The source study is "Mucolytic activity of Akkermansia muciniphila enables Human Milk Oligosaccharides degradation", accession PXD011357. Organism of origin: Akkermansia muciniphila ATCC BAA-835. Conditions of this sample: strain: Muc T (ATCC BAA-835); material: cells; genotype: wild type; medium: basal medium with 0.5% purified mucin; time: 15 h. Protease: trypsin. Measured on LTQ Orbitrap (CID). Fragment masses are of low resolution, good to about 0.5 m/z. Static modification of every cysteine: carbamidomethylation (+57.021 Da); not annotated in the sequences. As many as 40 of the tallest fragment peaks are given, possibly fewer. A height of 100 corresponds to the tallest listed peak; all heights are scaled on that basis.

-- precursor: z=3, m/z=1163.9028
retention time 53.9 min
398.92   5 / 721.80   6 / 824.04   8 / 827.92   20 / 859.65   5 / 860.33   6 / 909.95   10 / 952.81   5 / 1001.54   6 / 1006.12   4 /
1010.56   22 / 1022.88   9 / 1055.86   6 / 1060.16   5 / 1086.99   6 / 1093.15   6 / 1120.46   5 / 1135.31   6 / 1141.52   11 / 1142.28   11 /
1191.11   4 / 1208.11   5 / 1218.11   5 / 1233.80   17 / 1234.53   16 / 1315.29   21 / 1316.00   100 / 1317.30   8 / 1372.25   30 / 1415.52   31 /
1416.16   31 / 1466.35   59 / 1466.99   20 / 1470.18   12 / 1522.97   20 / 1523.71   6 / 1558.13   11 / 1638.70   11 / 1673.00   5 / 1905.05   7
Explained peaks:
721.80  y13++
1905.05  y17
952.81  y17++
1010.56  y18++ +D
1060.16  y19++ +V
1141.52  y20++ +Y
1233.80  y22++ +NA
1415.52  y25++ +SLY
1466.35  y26++ +T
1522.97  y27++ +L
1558.13  y28++ +A
1638.70  y29++ +C
1001.54  y18-H2O++
1120.46  b10-NH3
827.92  y15++ or b15-H2O++
1315.29  y23++ or b23++
1372.25  y24++ or b24-H2O++
Peptide matches:
- VDCALTSLYNAYVDSYPDEKEPVMLIDIGAK (near certain, 99%)
Monoisotopic mass: 3488.6731 Da; Precursor mass error: +3.9 ppm; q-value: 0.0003; Source protein: Cell division protein FtsA (Amuc_1101, B2UR42); Protein positions: 140-170; Taxon: Akkermansia muciniphila; Precursor neutral mass: 3488.687 Da